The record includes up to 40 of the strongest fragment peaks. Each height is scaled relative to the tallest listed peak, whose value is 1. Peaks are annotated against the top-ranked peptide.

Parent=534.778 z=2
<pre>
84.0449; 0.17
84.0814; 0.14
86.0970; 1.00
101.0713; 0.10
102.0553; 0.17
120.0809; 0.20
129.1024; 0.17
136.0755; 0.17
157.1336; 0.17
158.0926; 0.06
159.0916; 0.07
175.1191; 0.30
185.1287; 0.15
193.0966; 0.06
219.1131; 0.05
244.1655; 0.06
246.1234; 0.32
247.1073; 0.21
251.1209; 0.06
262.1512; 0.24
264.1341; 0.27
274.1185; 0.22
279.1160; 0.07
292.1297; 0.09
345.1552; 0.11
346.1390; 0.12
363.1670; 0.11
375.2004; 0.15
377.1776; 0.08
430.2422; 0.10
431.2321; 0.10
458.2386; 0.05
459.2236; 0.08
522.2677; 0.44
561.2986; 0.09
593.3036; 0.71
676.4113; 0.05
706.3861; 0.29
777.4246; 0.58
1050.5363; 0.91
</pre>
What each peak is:
ion	m/z
y1 +R	175.12
y3 +AE	375.20
y4 +F	522.27
y5 +A	593.30
y6 +L	706.39
y7 +A	777.42
b2 +QY	292.13
b3 +A	363.17
y1-17	158.09
b2-18	274.12
b3-18	345.16
b3-17	346.14
b4-18	458.24
b4-17	459.22
a1	101.07
a2	264.13
internal-AL-28	157.13
internal-AL	185.13
internal-AF	219.11
Imm-E-18	84.04
Imm-L/I	86.10
Imm-E	102.06
Imm-F	120.08
Imm-Y	136.08
Candidates, best first:
1. QYALAFAER | 99%
Calculated monoisotopic mass: 1067.5400 Da; Intensity explained: 68%; Bonds covered: 6 of 8; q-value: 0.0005; Species: Nematostella vectensis; Neutral mass: 1067.541 Da; Stretches of unproven order: Q1-Y2, A7-E8

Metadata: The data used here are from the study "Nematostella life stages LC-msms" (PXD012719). The sample was prepared from Nematostella vectensis. Proteolysis was carried out with trypsin. Instrument used: Q Exactive. Note that fragments of known charge are reported as if singly charged.